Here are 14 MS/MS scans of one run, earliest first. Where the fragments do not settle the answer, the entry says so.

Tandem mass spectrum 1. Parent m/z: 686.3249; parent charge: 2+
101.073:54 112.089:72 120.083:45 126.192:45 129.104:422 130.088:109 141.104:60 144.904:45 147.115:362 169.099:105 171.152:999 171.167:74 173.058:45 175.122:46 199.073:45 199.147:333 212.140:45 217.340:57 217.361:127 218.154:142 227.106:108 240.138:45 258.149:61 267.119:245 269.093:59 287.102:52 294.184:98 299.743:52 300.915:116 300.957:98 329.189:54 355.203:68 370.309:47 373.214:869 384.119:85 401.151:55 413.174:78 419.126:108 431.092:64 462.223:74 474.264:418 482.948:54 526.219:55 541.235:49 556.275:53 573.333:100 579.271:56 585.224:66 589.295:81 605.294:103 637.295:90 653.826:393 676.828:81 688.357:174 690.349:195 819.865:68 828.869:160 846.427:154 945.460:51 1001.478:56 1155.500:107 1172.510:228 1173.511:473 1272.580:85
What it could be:
#1 VVDN[-17.0265]DGTDVTPEK: fair, 70%
#2 other: speculative, 30%
Assignments: y1-18 = 129.104; y1-17 = 130.088; y1 = 147.115; a2 = 171.152; int DG = 173.058; b2 = 199.147; int PE = 227.106; y2-18 = 258.149; y3-18 = 355.203; y3 = 373.214; y4 = 474.264; b5 = 526.219; y5 = 573.333; y6 = 688.357; y8 = 846.427; y11-18 = 1155.500; y11 = 1173.511; y12 = 1272.580

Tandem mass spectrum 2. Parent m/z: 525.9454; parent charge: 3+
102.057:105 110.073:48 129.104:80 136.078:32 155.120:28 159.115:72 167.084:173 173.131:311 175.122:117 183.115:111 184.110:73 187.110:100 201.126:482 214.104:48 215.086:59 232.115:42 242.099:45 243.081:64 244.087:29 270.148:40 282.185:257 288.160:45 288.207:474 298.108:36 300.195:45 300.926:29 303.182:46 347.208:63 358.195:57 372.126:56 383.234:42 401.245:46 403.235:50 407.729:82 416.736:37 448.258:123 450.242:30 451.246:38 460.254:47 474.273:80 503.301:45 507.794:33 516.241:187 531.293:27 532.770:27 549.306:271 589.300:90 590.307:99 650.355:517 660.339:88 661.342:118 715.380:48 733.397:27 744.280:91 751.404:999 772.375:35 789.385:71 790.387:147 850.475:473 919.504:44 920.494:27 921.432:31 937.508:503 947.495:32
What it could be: none found

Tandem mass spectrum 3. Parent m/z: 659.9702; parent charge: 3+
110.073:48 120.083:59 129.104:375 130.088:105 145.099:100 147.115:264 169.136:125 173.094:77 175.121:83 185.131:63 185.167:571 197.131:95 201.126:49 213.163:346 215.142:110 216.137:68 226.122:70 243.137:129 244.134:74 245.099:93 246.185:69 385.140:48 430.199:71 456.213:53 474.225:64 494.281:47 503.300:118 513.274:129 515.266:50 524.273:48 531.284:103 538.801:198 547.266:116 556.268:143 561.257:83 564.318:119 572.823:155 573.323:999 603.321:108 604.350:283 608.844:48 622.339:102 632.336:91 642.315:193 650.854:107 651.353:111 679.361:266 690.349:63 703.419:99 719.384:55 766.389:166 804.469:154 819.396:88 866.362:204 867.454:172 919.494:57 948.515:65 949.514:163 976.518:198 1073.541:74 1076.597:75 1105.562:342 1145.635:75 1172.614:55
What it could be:
#1 DKTGDFSDPM[+15.9949]TSGGATFAR picked at isotope +1: good, 90%
Protein's organism: Carnobacterium divergens
Assignments: imm F = 120.083; b3(2+) = 173.094; y1 = 175.121; a2 = 216.137; b2-18 = 226.122; b2 = 244.134; y4 = 494.281; y11-64(2+) = 524.273; y11-18(2+) = 547.266; y11(2+) = 556.268; y6 = 622.339; y7 = 679.361; y8 = 766.389; b8 = 866.362; y9 = 867.454

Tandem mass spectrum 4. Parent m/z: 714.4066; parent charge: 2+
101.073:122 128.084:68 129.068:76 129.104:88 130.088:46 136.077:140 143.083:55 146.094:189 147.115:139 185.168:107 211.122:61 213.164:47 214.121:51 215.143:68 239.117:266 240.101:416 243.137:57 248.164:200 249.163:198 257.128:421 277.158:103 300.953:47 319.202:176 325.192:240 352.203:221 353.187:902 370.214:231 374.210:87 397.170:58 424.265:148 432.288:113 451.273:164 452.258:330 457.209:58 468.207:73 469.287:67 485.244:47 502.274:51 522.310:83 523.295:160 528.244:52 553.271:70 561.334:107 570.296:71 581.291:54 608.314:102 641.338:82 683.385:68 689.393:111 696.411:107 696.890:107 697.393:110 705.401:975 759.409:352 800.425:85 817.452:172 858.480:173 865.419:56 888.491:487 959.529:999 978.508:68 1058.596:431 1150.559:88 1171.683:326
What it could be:
#1 [+27.9949]-KQLAAAQQELATK: fair, 80%
#2 other: speculative, 20%
Assignments: imm Q = 101.073; a1 = 129.104; y1-17 = 130.088; int AA = 143.083; y1 = 147.115; int AAA = 214.121; int EL-28 = 215.143; int EL = 243.137; y2 = 248.164; int QQ = 257.128; y3 = 319.202; b7(2+) = 370.214; y4 = 432.288; b4-18 = 451.273; b4-17 = 452.258; int AQQE = 457.209; b4 = 469.287; b5-18 = 522.310; b5-17 = 523.295; y5 = 561.334; y6 = 689.393; precursor-18(2+) = 705.401; y7-17 = 800.425; y7 = 817.452; y8 = 888.491; y9 = 959.529; b9-18 = 978.508

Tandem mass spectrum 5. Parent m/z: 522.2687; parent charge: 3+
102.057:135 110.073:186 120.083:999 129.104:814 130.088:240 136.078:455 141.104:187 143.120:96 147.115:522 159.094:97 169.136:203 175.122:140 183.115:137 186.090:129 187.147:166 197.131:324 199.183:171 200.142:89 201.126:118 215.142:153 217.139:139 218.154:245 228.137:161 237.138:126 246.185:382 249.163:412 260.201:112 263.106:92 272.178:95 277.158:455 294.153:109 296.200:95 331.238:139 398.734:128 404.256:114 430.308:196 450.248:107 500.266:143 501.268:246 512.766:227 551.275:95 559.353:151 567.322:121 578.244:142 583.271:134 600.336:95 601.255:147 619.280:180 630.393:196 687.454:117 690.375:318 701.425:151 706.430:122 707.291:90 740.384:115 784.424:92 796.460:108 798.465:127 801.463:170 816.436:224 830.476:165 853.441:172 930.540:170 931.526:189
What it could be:
#1 IWVHNVSYDGVM[+15.9949]K picked at isotope +1: speculative, 25%
#2 MMPWDFAAGQVLAK: speculative, 10%
#3 other: fair, 65%
More than one sequence is compatible with the scan.
Assignments, assuming the first: imm H = 110.073; y1-17 = 130.088; imm Y = 136.078; y1 = 147.115; imm W = 159.094; a2 = 272.178; y2 = 294.153; b8(2+) = 500.266; y5-64 = 501.268; y10(2+) = 583.271

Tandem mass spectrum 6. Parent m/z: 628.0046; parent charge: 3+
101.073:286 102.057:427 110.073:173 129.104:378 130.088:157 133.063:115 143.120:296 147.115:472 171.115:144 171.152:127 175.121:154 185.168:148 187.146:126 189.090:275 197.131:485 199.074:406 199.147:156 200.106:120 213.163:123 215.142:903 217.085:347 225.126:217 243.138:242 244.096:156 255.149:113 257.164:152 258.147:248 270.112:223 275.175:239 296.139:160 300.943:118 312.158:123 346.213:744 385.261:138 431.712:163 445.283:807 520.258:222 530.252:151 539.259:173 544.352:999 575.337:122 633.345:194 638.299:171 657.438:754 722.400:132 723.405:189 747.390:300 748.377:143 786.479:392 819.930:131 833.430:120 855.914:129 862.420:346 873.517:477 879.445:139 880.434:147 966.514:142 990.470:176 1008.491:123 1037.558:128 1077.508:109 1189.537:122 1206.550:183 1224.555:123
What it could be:
#1 ELSAHLNDQSEIVVAQK picked at isotope +1: firm, 99%
Assignments: imm Q = 101.073; a1 = 102.057; imm H = 110.073; y1-18 = 129.104; y1-17 = 130.088; int VA-28 = 143.120; y1 = 147.115; int VA = 171.115; int VV-28 = 171.152; int IV-28 = 185.168; int SE-28 = 189.090; int SE-18 = 199.074; int VV = 199.147; int AQ = 200.106; int IV = 213.163; a2 = 215.142; int SE = 217.085; b2-18 = 225.126; b2 = 243.138; int DQ = 244.096; y2-18 = 257.164; y2-17 = 258.147; y2 = 275.175; int SAH = 296.139; b3-18 = 312.158; y3 = 346.213; b8-18(2+) = 431.712; y4 = 445.283; b5-18 = 520.258; b10-18(2+) = 539.259; y5 = 544.352; b6-18 = 633.345; y6 = 657.438; b7-18 = 747.390; b7-17 = 748.377; y7 = 786.479; y15(2+) = 819.930; b8-18 = 862.420; y8 = 873.517; b8 = 880.434; b9-18 = 990.470; b9 = 1008.491; b10-18 = 1077.508; b11-18 = 1206.550; b11 = 1224.555

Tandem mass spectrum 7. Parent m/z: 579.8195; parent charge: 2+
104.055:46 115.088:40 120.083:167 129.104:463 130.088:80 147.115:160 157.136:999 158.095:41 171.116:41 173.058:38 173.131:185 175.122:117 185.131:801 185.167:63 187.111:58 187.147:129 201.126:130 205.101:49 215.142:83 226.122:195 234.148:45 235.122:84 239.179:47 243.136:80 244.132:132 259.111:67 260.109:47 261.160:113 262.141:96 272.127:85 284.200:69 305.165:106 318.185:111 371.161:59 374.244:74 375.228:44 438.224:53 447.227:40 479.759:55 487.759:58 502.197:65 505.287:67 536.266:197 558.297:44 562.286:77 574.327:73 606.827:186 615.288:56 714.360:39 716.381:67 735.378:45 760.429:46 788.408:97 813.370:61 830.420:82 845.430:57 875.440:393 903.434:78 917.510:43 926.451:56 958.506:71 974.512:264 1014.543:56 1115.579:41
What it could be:
#1 ALVS[-18.0106]ATEMLNK: tentative, 50%
#2 ALVSAT[-18.0106]EMLNK: speculative, 20%
#3 ALVSATE[-18.0106]MLNK: speculative, 10%
#4 other: speculative, 20%
The site of the modification is ambiguous.
Protein's organism: Carnobacterium divergens
Assignments, assuming the first: imm M = 104.055; y1-18 = 129.104; y1-17 = 130.088; y1 = 147.115; a2 = 157.136; b2 = 185.131; y2-17 = 244.132; y2 = 261.160; b3 = 284.200; int S[-18.0106]ATE = 371.161; y3 = 374.244; y8(2+) = 438.224; y9(2+) = 487.759; y4 = 505.287; y6 = 735.378; y7-18 = 788.408; y8 = 875.440; y9 = 974.512

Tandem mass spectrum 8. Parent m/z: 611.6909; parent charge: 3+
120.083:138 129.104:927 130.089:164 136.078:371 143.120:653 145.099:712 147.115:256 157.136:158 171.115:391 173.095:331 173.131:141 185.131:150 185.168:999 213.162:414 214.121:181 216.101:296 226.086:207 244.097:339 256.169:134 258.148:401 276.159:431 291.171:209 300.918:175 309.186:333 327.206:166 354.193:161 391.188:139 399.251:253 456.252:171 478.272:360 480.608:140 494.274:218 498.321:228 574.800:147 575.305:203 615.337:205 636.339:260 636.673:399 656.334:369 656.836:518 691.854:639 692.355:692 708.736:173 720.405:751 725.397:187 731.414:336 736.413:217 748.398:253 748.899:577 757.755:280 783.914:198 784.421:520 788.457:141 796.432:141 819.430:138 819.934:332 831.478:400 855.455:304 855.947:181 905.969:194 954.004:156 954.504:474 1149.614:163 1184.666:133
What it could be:
#1 GLSLTARPLTTKDPFSK picked at isotope +1: fair, 80%
#2 other: speculative, 20%
Assignments: imm F = 120.083; y1-18 = 129.104; y1-17 = 130.089; a2 = 143.120; y1 = 147.115; b2 = 171.115; b3 = 258.148; y4 = 478.272; y13(2+) = 731.414; y15(2+) = 831.478

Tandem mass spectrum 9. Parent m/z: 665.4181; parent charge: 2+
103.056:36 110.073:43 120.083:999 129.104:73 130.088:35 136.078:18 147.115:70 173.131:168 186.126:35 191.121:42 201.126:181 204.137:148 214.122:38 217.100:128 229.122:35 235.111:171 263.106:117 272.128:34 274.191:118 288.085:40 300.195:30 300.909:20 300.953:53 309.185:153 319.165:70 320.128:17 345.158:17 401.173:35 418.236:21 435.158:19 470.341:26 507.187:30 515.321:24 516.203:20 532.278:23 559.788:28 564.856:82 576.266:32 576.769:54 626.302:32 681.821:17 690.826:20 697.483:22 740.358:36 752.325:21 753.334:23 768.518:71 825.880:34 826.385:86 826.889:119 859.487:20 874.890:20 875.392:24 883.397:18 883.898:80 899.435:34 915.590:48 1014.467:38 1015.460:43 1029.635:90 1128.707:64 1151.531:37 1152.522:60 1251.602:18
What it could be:
#1 TVVNFAARPLLK picked at isotope +1: firm, 99%
Assignments: imm F = 120.083; y1-18 = 129.104; y1-17 = 130.088; y1 = 147.115; a2 = 173.131; int VN-28 = 186.126; b2 = 201.126; int VN = 214.122; b3 = 300.195; y4 = 470.341; y9(2+) = 515.321; y10(2+) = 564.856; y6 = 697.483; y7 = 768.518; b8 = 859.487; y8 = 915.590; y9 = 1029.635; y10 = 1128.707

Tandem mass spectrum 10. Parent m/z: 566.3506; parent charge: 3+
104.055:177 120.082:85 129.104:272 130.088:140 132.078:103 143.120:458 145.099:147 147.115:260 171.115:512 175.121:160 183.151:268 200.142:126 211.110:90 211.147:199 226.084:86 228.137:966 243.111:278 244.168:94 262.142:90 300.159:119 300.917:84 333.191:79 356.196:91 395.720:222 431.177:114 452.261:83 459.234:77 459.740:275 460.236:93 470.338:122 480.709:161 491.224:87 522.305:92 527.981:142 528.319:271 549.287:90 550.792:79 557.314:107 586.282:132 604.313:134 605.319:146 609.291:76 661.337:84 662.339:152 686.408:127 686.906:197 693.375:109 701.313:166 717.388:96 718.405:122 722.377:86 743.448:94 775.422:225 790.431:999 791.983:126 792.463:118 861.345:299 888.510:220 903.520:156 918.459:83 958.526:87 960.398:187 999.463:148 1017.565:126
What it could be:
#1 IPITNTKGESAIPLIK picked at isotope +2: fair, 70%
#2 other: speculative, 30%
Assignments: y1-18 = 129.104; y1-17 = 130.088; y1 = 147.115; a2 = 183.151; b2 = 211.147; y4 = 470.338; b5-17 = 522.305; y15(3+) = 527.981; y10(2+) = 528.319; y13(2+) = 686.408; y13(2+)+i = 686.906; b14(2+) = 718.405

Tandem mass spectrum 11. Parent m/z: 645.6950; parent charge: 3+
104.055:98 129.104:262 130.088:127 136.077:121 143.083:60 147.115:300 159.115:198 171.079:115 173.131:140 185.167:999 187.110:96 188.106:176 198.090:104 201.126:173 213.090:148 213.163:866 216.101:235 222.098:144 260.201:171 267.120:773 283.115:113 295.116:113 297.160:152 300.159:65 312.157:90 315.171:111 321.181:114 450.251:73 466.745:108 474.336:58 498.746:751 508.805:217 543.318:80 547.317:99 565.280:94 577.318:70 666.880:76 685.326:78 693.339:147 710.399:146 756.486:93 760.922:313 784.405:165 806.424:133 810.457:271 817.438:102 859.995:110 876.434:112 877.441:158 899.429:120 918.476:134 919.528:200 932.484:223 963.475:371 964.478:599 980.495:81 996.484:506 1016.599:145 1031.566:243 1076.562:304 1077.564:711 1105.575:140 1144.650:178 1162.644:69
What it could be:
#1 NTVVTSGLESADKVIVSSK picked at isotope +1: good, 90%
Protein's organism: Carnobacterium divergens
Assignments: y1-18 = 129.104; y1-17 = 130.088; y1 = 147.115; a2 = 188.106; b2-18 = 198.090; b2 = 216.101; b3-18 = 297.160; b3 = 315.171; y3 = 321.181; y13(2+) = 666.880; y14(2+) = 710.399; y15(2+) = 760.922; y16(2+) = 810.457; y17(2+) = 859.995; y11 = 1162.644

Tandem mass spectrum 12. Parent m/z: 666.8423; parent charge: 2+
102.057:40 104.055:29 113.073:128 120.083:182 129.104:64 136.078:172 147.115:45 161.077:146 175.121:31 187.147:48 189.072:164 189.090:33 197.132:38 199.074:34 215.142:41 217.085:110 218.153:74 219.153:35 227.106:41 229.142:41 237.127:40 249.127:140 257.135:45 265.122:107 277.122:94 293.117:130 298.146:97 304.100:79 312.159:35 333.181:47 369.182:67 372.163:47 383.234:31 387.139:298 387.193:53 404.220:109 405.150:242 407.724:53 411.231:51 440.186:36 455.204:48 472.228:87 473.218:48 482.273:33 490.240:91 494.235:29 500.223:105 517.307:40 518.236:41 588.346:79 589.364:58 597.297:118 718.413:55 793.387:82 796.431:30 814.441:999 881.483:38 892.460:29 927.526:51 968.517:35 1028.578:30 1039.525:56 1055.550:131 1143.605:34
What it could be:
#1 GMDTIPEAIADAK picked at isotope +1: firm, 99%
Assignments: imm E = 102.057; imm M = 104.055; y1-18 = 129.104; y1 = 147.115; a2 = 161.077; int TI-28 = 187.147; b2 = 189.072; int DT-28 = 189.090; int TI-18 = 197.132; int DT-18 = 199.074; int TI = 215.142; int DT = 217.085; y2 = 218.153; int PE = 227.106; int PEA = 298.146; b3 = 304.100; y3 = 333.181; b4-18 = 387.139; y4-17 = 387.193; y4 = 404.220; b4 = 405.150; y8(2+) = 407.724; int IPEA = 411.231; a5 = 490.240; b5-18 = 500.223; y5 = 517.307; b5 = 518.236; y6 = 588.346; int PEAIAD = 597.297; y8-18 = 796.431; y8 = 814.441; y9 = 927.526; y10 = 1028.578; y11 = 1143.605

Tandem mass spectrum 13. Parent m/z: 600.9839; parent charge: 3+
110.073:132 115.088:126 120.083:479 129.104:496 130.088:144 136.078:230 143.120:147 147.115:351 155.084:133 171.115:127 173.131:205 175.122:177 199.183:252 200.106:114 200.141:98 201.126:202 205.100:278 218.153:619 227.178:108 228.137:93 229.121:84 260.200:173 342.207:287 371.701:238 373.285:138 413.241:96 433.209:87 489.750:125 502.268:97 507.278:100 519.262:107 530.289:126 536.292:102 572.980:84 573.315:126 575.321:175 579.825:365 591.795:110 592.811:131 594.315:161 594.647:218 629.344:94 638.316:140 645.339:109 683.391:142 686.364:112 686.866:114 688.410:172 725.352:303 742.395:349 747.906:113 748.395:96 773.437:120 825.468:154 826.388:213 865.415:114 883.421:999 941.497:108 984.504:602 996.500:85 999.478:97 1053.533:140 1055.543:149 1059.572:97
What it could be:
#1 QADLNSVM[+15.9949]VHLAESLR picked at isotope +2: good, 85%
#2 other: speculative, 15%
Protein's organism: Carnobacterium divergens
Assignments: imm H = 110.073; y1 = 175.122; b2 = 200.106; y7(2+) = 413.241; y9(2+) = 536.292; y5 = 575.321; precursor-18(3+) = 594.315; precursor-17(3+) = 594.647; y11(2+) = 629.344; y12(2+) = 686.364; y12(2+)+i = 686.866; y6 = 688.410; y7 = 825.468

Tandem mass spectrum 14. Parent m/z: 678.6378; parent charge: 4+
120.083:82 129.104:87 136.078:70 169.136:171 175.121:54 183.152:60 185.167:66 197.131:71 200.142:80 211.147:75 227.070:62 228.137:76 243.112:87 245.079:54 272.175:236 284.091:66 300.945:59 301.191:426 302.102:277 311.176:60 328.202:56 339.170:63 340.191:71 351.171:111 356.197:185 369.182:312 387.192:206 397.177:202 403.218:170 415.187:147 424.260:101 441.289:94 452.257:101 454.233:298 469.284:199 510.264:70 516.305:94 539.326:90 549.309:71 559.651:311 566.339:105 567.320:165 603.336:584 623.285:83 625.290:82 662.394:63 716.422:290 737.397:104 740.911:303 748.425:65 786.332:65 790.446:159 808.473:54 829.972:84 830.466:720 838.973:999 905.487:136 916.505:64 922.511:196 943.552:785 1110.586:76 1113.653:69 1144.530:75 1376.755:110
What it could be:
#1 IGNALPLENIPVGTVIH[+57.0215]NIEMKPGK: tentative, 40%
#2 other: tentative, 60%
Assignments: y1-18 = 129.104; int GNA = 243.112; y3 = 301.191; a4 = 328.202; b4-17 = 339.170; int PLE = 340.191; b4 = 356.197; int NIPV = 424.260; a5 = 441.289; b5-17 = 452.257; int PLEN = 454.233; b5 = 469.284; b6-17 = 549.309; y15(3+) = 559.651; b6 = 566.339; int PLENI = 567.320; y10-18(2+) = 603.336; b7-17 = 662.394; y13(2+) = 740.911; y20(3+) = 748.425; y14(2+) = 790.446; b8 = 808.473; y15-18(2+) = 829.972; y15-17(2+) = 830.466; y15(2+) = 838.973; b9-17 = 905.487; y8 = 916.505; b9 = 922.511; y9 = 1110.586

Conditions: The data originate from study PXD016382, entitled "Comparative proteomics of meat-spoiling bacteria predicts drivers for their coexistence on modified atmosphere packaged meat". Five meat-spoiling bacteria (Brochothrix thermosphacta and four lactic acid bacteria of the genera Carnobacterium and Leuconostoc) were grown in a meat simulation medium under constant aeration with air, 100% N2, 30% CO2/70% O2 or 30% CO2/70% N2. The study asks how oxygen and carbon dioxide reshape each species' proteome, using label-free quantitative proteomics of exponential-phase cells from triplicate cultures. Experimental condition: material: bacterial cells; medium: meat simulation medium; time: exponential growth phase. The digestion used trypsin. Precursors were fragmented using HCD; instrument: Q Exactive HF-X.